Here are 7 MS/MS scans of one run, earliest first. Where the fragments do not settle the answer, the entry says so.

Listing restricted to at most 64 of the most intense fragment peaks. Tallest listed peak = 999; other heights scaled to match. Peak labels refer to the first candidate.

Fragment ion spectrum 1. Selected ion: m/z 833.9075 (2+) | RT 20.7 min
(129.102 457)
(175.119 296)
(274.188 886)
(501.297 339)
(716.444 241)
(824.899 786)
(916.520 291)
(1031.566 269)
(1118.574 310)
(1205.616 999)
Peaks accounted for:
ion	m/z
y(1)	175.12
y(2)	274.19
y(8)	916.52
y(9)	1031.57
y(10)	1118.57
y(11)	1205.62
prec-17^2	824.90
Proposed peptides:
1) QSSSASSDNSAKLEVR selected as M+1, probable
Modifications: none
Molecular formula: C65H112N22O29
Calculated monoisotopic mass: 1664.7966 Da
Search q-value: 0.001
Taxon: Dreissena polymorpha
Observed mass: 1665.800 Da (M+1 peak)

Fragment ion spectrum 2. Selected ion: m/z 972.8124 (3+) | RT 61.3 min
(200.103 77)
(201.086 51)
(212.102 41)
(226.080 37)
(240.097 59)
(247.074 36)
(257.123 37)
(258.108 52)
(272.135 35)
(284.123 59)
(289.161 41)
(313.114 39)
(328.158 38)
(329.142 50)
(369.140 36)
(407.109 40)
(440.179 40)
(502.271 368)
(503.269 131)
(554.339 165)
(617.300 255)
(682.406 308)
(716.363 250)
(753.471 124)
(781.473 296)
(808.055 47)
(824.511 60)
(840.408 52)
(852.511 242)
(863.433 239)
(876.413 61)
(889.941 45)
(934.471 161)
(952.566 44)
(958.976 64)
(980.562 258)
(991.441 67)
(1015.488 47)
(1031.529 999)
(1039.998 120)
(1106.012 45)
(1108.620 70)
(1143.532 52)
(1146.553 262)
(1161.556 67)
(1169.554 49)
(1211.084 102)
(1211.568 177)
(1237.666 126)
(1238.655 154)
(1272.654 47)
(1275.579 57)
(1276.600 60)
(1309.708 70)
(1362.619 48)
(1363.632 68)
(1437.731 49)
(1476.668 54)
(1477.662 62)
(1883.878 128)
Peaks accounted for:
ion	m/z
y(2)	289.16
y(4)	502.27
y(5)	617.30
y(6)	716.36
y(7)	863.43
y(8)	934.47
y(9)	1031.53
y(10)	1146.55
y(11)	1275.58
y(12)	1362.62
y(13)	1476.67
b(5)	554.34
b(6)	682.41
b(7)	781.47
b(8)	852.51
b(9)	980.56
b(10)	1108.62
b(11)	1237.67
b(13)	1437.73
y(2)-17	272.14
a(7)	753.47
a(8)	824.51
a(9)	952.57
internal-AQ	200.10
internal-EA	201.09
internal-QE-18	240.10
internal-QQ	257.12
internal-QE	258.11
internal-DPA	284.12
internal-AQQ	328.16
internal-QEA	329.14
y(12) iso1	1363.63
y(13) iso1	1477.66
Proposed peptides:
1) ANRVLQVAQQEAENSEDPAFVDNVNR selected as M+3, secure
Modifications: none
Molecular formula: C121H193N39O45
Calculated monoisotopic mass: 2912.4013 Da
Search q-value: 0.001
Taxon: Dreissena polymorpha
Observed mass: 2915.415 Da (M+3 peak)

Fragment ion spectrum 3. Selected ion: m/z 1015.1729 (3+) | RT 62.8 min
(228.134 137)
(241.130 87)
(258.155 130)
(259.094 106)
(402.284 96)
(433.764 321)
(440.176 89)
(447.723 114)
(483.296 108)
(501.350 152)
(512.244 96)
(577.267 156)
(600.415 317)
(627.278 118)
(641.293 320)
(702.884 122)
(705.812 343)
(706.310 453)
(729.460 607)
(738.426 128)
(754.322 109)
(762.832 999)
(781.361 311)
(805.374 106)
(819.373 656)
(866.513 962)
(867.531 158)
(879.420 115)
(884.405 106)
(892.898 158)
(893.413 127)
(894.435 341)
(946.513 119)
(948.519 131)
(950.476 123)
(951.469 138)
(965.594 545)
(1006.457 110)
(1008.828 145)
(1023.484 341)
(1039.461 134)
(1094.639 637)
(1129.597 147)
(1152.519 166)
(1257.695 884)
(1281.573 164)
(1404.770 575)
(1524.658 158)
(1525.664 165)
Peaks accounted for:
ion	m/z
y(3)	402.28
y(4)	501.35
y(5)	600.42
y(6)	729.46
y(7)	866.51
y(7)^2	433.76
y(8)	965.59
y(8)^2	483.30
y(9)	1094.64
y(10)	1257.70
y(11)	1404.77
y(11)^2	702.88
b(2)	258.16
b(6)	781.36
b(7)	894.44
b(7)^2	447.72
b(8)	1023.48
b(8)^2	512.24
b(9)	1152.52
b(10)	1281.57
b(10)^2	641.29
b(11)^2	705.81
b(12)	1524.66
b(12)^2	762.83
b(13)^2	819.37
b(14)^2	892.90
b(2)-17	241.13
b(8)-17	1006.46
b(12)-17^2	754.32
b(14)-17^2	884.41
prec-17^3	1008.83
internal-NL	228.13
internal-EE	259.09
b(11)^2 iso1	706.31
b(12) iso1	1525.66
Proposed peptides:
1) TRHQEEIEEEENLFYEVHEVVVRK selected as M+2, secure
Modifications: none
Molecular formula: C133H205N37O45
Calculated monoisotopic mass: 3040.4890 Da
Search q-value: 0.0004
Taxon: Dreissena polymorpha
Observed mass: 3042.497 Da (M+2 peak)

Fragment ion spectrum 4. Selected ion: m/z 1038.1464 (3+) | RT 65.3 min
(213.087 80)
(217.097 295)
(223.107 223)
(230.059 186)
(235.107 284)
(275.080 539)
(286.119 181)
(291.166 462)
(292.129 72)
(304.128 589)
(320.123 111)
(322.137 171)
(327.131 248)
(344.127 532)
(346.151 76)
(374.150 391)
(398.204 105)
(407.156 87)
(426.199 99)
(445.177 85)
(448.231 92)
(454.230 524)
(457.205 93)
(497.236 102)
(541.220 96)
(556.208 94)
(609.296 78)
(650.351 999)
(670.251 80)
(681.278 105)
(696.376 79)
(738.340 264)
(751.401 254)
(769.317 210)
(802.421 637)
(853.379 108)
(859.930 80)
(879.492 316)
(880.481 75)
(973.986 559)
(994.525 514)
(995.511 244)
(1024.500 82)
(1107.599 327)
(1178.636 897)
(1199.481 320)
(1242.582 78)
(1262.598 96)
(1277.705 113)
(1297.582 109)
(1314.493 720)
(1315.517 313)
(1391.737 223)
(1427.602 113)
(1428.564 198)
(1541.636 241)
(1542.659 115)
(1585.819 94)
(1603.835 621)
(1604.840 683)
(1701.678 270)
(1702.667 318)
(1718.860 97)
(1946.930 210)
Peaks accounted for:
ion	m/z
y(3)	291.17
y(4)	454.23
y(6)	650.35
y(7)	751.40
y(8)	879.49
y(9)	994.53
y(10)	1107.60
y(11)	1178.64
y(12)	1277.71
y(13)	1391.74
y(13)^2	696.38
y(15)	1603.84
y(15)^2	802.42
y(16)	1718.86
y(16)^2	859.93
y(18)	1946.93
y(18)^2	973.99
y(19)^2	1024.50
b(2)	235.11
b(3)	322.14
y(15)-18	1585.82
b(2)-18	217.10
b(3)-18	304.13
b(16)-18	1702.67
internal-DP	213.09
internal-PDN	327.13
internal-PMD	344.13
internal-PDNV	426.20
internal-TPMD	445.18
internal-PDNVA	497.24
internal-PMDPD	556.21
internal-PMDPDN	670.25
y(15) iso1	1604.84
Proposed peptides:
1) FSSYSGSSFNTPMDPDNVAIDKTPVYSGK selected as M+1, uncertain
2) FSSYSGSSFN(deam)TPMDPDNVAIDKTPVYSGK, outside chance
Taxon: Dreissena polymorpha
Observed mass: 3111.417 Da (M+1 peak)

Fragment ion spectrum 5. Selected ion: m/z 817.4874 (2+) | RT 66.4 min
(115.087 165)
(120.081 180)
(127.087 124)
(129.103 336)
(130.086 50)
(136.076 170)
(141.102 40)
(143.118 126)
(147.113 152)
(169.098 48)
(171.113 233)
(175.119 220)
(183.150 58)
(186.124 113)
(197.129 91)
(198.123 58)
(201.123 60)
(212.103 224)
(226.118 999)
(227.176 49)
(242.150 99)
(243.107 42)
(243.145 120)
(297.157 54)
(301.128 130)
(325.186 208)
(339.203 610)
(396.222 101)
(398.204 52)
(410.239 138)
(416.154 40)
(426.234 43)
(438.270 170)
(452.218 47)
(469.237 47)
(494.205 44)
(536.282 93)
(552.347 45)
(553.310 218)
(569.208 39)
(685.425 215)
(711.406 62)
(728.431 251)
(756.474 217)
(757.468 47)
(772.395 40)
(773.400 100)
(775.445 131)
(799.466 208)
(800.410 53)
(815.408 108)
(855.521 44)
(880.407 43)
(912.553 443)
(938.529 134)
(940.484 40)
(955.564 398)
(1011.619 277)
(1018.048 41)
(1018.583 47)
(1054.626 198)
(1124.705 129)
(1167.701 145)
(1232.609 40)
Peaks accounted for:
ion	m/z
y(1)	147.11
y(6)	728.43
y(7)	799.47
y(9)	955.56
y(10)	1054.63
y(11)	1167.70
b(2)	171.11
b(3)	242.15
b(4)	339.20
y(1)-18	129.10
y(1)-17	130.09
y(6)-17	711.41
y(9)-17	938.53
a(2)	143.12
internal-APQ	297.16
internal-GVAP	325.19
internal-PEK(carb)	398.20
internal-LAPQ	410.24
internal-PQLV	438.27
internal-APEK(carb)	469.24
Proposed peptides:
1) GLAPQLVGVAPEK(carb)AIK, probable
Modifications: carbamylation on K13
Molecular formula: C74H128N20O21
Calculated monoisotopic mass: 1632.9563 Da
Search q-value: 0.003
Taxon: Dreissena polymorpha
Observed mass: 1632.960 Da

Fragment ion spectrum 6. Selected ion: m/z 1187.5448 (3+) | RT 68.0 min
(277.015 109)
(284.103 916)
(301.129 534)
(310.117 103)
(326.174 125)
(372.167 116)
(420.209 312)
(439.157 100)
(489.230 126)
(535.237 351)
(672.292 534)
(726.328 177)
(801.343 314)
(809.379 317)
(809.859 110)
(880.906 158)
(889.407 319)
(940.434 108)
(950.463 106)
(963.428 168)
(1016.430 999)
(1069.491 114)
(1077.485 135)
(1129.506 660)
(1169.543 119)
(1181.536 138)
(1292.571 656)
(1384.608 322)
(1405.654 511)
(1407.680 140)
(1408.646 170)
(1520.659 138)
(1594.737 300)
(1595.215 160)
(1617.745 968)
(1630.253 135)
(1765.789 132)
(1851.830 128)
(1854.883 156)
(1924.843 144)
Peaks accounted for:
ion	m/z
y(4)	420.21
y(5)	535.24
y(6)	672.29
y(7)	801.34
y(9)	1016.43
y(10)	1129.51
y(11)	1292.57
y(12)	1405.65
y(13)	1520.66
y(14)	1617.75
y(14)^2	809.38
y(16)	1851.83
y(24)^2	1408.65
b(2)	301.13
b(3)	372.17
b(19)^2	1077.49
b(2)-17	284.10
b(7)-17	726.33
b(16)-17^2	889.41
b(17)-17	1924.84
internal-PDL	326.17
internal-HDAD	439.16
Proposed peptides:
1) WNAGTNVLFTHHAEESFPDLYLSQEHDADSK selected as M+2, favoured
2) WNAGTN(deam)VLFTHHAEESFPDLYLSQEHDADSK selected as M+1, outside chance
Taxon: Dreissena polymorpha
Observed mass: 3559.613 Da (M+2 peak)

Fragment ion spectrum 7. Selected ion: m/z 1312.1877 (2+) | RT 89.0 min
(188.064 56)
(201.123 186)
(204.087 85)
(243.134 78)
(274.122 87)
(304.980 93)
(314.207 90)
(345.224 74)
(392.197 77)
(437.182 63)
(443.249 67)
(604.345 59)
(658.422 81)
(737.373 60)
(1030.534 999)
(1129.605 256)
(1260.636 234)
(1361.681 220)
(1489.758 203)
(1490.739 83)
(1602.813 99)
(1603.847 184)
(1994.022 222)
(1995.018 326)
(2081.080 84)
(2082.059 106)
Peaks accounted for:
ion	m/z
y(3)	345.22
y(6)	658.42
y(9)	1030.53
y(10)	1129.61
y(11)	1260.64
y(12)	1361.68
y(13)	1489.76
y(14)	1602.81
y(17)	1994.02
y(18)	2081.08
b(2)	201.12
b(3)	314.21
b(4)	443.25
internal-LE	243.13
internal-PFF	392.20
y(17) iso1	1995.02
Proposed peptides:
1) TVLEVSPFFLQTMVPC(cam)DVTIVAR selected as M+1, secure
Modifications: carbamidomethylation on C16
Molecular formula: C119H192N28O34S2
Calculated monoisotopic mass: 2621.3597 Da
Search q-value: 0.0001
Observed mass: 2622.361 Da (M+1 peak)

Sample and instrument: Source organism: Dreissena polymorpha. The protein sample was treated with trypsin for digestion. MS/MS acquired on Q Exactive HF.